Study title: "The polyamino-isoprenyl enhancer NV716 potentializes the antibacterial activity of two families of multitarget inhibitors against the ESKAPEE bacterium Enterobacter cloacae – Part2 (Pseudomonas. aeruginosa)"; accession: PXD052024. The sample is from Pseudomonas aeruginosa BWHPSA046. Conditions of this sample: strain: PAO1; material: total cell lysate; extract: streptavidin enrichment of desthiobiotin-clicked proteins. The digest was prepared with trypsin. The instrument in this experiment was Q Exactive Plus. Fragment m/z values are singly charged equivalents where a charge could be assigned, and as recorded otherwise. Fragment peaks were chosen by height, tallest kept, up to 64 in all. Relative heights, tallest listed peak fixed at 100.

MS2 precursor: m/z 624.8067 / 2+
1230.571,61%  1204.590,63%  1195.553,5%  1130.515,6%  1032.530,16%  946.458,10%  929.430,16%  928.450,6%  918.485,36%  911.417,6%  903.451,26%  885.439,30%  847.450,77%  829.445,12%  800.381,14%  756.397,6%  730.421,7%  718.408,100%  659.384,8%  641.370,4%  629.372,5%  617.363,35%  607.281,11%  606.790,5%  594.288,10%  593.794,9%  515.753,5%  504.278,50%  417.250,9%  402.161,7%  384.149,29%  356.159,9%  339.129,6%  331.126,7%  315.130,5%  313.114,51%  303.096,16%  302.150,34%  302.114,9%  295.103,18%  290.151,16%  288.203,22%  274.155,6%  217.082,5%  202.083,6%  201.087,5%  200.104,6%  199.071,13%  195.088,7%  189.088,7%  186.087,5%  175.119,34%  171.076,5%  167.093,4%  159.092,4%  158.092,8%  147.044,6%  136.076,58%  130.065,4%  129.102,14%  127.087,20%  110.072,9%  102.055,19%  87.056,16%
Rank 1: ESNAETLSEIR
Confidence in the match: very high, 99%
Modifications: none; Precursor mass error: -0.4 ppm; Intensity explained: 50%; Bonds covered: 8 of 10; Protein match: DNA 3'-5' helicase II (DT376_02095, A0A367MH91); Protein positions: 157-167; Species: Pseudomonas aeruginosa
Ions assigned: Imm-N 87.056; a(1) 102.055; y(1)-NH3 158.092; y(1) 175.119; NA internal 186.087; a(2) 189.088; b(2)-H2O 199.071; AE internal 201.087; SN internal 202.083; b(2) 217.082; y(2) 288.203; b(3)-H2O 313.114; NAE internal 315.130; b(3) 331.126; b(4)-H2O 384.149; b(4) 402.161; y(4) 504.278; y(5) 617.363; y(6) 718.408; y(7)-H2O 829.445; y(7) 847.450; y(8) 918.485; y(9) 1032.530